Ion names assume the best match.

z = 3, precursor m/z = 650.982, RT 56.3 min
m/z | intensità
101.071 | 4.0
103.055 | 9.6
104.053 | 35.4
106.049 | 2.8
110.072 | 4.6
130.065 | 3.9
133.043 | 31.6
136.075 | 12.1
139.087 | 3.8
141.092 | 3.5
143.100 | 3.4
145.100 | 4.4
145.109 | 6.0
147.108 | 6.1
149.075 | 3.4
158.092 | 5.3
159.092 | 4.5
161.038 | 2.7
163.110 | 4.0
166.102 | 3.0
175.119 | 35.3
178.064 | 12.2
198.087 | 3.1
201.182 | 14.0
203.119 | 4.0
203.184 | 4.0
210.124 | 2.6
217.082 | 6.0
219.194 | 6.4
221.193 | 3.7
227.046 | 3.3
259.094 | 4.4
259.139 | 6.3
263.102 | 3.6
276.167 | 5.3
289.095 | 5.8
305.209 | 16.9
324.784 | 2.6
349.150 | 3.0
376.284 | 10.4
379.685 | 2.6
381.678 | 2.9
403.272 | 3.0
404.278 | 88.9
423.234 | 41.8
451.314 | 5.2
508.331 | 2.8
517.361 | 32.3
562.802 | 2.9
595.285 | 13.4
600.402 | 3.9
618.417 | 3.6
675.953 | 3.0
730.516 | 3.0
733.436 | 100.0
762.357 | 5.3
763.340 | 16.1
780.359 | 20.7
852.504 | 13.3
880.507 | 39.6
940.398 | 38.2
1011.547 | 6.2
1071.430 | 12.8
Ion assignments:
y1 +R 175.12
y2 +T 276.17
y3 +F 423.23
y5 +GD 595.29
y7 +QG 780.36
y8 +C(+57.02) 940.40
y9 +M 1071.43
b1 +(+304.21)-V 404.28
b2 +I 517.36
b3 +T 618.42
b4 +D 733.44
b5 +F 880.51
b6 +M 1011.55
y1-17 158.09
y2-17 259.14
y3-18^2 203.12
y7-18 762.36
y7-17 763.34
y7-18^2 381.68
b3-18 600.40
a1 376.28
TD internal 217.08
DF internal 263.10
C(+57.02)Q internal 289.10
imm. Q 101.07
imm. M 104.05
imm. C(cam) 133.04
cleaved tag 305.21
Plausible peptides:
* (+304.21)-VITDFMC(+57.02)QGGDFTR (0.99)
Backbone bonds with an ion: 11 of 13 | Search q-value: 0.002 | From protein: Peptidyl-prolyl cis-trans isomerase (PMIC02512_LOCUS1744, A0A7S2TDC3) | Protein positions: 32-45

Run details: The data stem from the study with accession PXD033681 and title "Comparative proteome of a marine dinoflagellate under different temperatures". The sample analysed here came from Prorocentrum donghaiense. Recorded for this sample: material: cells; medium: K medium in filtered seawater (30 psu); itraq mix: 19, 22, 25 and 28 °C, two biological replicates each. Protein cleavage by trypsin. Mass spectrometer: Q Exactive. Fragmentation method: HCD.